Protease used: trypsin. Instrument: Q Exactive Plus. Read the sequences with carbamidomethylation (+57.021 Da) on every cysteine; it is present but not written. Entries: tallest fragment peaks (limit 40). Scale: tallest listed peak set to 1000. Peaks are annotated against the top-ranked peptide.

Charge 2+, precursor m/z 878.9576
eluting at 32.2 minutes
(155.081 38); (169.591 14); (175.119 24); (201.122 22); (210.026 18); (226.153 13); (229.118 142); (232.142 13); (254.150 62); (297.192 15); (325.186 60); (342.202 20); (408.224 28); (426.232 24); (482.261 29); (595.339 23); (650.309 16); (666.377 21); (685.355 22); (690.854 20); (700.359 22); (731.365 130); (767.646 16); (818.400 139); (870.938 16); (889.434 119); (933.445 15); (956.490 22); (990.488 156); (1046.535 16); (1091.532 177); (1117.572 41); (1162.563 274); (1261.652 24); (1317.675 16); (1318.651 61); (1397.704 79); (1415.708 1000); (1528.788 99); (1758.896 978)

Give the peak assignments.
1415.708: y15, 1162.563: y12, 1091.532: y11, 990.488: y10, 229.118: b2, 818.400: y8, 731.365: y7, 889.434: y9, 1528.788: y16, 1397.704: y15-H2O, 254.150: PGV internal, 1318.651: y14, 325.186: PGVA internal, 155.081: PG internal, 1261.652: y13, 426.232: PGVAT internal, 175.119: y1, 595.339: b6, 201.122: a2, 666.377: b7, 342.202: b3, 232.142: y2

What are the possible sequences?
VEIPGVATTASPSSEVGR
Certainty: confident, 99%

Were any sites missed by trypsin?
Zero missed sites.

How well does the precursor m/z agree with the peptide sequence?
Theoretical m/z = 878.9574, thus error = +0.2 ppm.